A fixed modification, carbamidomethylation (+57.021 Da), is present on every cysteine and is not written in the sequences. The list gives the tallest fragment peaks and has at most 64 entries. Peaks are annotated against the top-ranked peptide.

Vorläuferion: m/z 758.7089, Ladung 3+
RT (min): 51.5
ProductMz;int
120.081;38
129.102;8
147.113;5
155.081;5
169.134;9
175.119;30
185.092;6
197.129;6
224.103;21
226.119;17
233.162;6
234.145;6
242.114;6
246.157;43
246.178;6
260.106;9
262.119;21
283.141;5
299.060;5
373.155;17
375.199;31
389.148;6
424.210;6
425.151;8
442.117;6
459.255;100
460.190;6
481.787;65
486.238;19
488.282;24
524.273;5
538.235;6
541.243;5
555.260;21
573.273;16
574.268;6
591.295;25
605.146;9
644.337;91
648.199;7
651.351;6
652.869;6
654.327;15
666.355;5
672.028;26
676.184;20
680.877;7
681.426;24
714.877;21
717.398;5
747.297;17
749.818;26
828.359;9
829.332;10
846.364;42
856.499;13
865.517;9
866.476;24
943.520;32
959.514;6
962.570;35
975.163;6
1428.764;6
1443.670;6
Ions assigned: 147.113 -> y1 | 234.145 -> y2 | 459.255 -> y4 | 644.337 -> y6 | 943.520 -> y9 | 666.355 -> y13++ | 1428.764 -> y14 | 714.877 -> y14++ | 260.106 -> b2 | 389.148 -> b3 | 460.190 -> b4 | 747.297 -> b7 | 846.364 -> b8 | 129.102 -> y1-H2O | 828.359 -> b8-H2O | 829.332 -> b8-NH3 | 224.103 -> int(PSG-H2O) | 242.114 -> int(PSG) | 283.141 -> int(GQP) | 373.155 -> int(PSGM) | 486.238 -> int(PSGML) | 573.273 -> int(PSGMLS)
Putative IDs: {"MQEASEAVPSGMLSVLGQPQSK": "very strong"}
Modified residues: none
Chemical formula: C95H160N26O34S2
Calculated mass: 2273.1032 Da
Error: +0.7 ppm
Intensity explained: 41%
Source protein: Malonyl-CoA-acyl carrier protein transacylase, mitochondrial (MCAT, Q8IVS2)
Location: 182-203
Organism: Homo sapiens
Measured neutral mass: 2273.105 Da
Order not fixed by the main ion series: M1-Q2, S5-A7, S10-L13, S14-L16, G17-Q18, P19-Q20

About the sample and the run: Source species: Homo sapiens. MS2 fragmentation method: HCD.